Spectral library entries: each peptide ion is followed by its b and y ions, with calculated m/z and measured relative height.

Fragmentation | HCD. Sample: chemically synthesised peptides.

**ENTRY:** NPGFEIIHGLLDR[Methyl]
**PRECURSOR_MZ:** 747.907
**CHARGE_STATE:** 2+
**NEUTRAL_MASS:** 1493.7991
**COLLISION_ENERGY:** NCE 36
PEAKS
189.135[50.98] "y1"
212.103[43.99] "b2"
269.124[13.00] "b3"
362.709[15.00] "y6^2+"
416.193[6.00] "b4"
417.246[4.00] "y3"
530.330[4.00] "y4"
545.235[18.99] "b5"
587.351[58.01] "y5"
613.848[5.00] "y10^2+"
642.359[5.00] "y11^2+"
690.885[27.00] "y12^2+"
724.410[100.00] "y6"
837.494[72.02] "y7"
950.578[38.99] "y8"
1079.621[49.00] "y9"
1226.689[22.00] "y10"
1283.711[22.00] "y11"

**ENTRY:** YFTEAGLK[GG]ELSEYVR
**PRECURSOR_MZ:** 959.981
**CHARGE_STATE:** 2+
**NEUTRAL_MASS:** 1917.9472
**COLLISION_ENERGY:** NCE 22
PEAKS
175.119[35.01] "y1"
274.187[15.00] "y2"
311.139[17.00] "b2"
412.187[13.00] "b3"
437.251[28.00] "y3"
541.229[14.00] "b4"
566.293[23.00] "y4"
612.266[27.00] "b5"
653.325[58.01] "y5"
669.288[8.00] "b6"
689.870[9.00] "y11^2+"
754.391[26.00] "y12^2+"
766.409[31.01] "y6"
782.372[22.00] "b7"
804.915[100.00] "y13^2+"
878.449[12.00] "y14^2+"
895.452[62.99] "y7"
1024.510[30.00] "b8"
1137.590[60.99] "y8"
1153.552[18.01] "b9"
1250.674[16.00] "y9"
1266.636[29.00] "b10"
1307.695[74.02] "y10"
1353.668[8.00] "b11"
1378.733[35.01] "y11"
1507.775[6.00] "y12"
1608.823[9.00] "y13"
1645.774[3.00] "b13"
1744.843[7.00] "b14"

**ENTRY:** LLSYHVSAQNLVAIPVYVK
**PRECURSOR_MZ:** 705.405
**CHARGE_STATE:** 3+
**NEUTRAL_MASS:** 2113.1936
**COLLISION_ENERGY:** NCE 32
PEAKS
147.113[5.00] "y1"
227.175[18.01] "b2"
246.181[5.00] "y2"
303.186[3.00] "y5^2+"
314.207[2.00] "b3"
359.729[2.00] "y6^2+"
409.245[21.00] "y3"
477.271[2.00] "b4"
500.267[8.00] "b9^2+"
508.313[2.00] "y4"
557.288[34.01] "b10^2+"
605.366[100.00] "y5"
613.830[16.00] "b11^2+"
614.330[20.00] "b5"
713.398[15.00] "b6"
718.450[22.00] "y6"
789.487[85.01] "y7"
800.430[6.00] "b7"
871.467[8.00] "b8"
888.555[54.00] "y8"
999.526[23.00] "b9"
1113.569[38.99] "b10"
1226.653[10.00] "b11"
1396.758[1.00] "b13"

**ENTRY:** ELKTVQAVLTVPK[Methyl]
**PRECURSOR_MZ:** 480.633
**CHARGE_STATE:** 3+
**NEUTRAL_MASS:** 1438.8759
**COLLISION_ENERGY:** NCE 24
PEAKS
258.181[27.00] "y2"
286.194[12.00] "y5^2+"
335.729[4.00] "y6^2+"
350.205[2.00] "b6^2+"
357.250[11.00] "y3"
385.724[12.00] "b7^2+"
435.258[3.00] "b8^2+"
458.297[60.01] "y4"
571.381[100.00] "y5"
599.382[7.00] "y11^2+"
670.450[20.00] "y6"
699.404[4.00] "b6"
741.487[21.00] "y7"
770.441[22.00] "b7"
869.509[9.00] "b8"

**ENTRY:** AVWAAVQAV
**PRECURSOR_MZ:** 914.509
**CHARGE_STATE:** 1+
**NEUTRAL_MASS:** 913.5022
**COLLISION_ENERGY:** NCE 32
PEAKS
118.086[4.00] "y1"
171.113[7.00] "b2"
317.182[9.00] "y3"
357.192[49.00] "b3"
416.250[3.00] "y4"
428.229[87.99] "b4"
499.266[100.00] "b5"
598.335[32.01] "b6"
726.393[8.00] "b7"
797.430[8.00] "b8"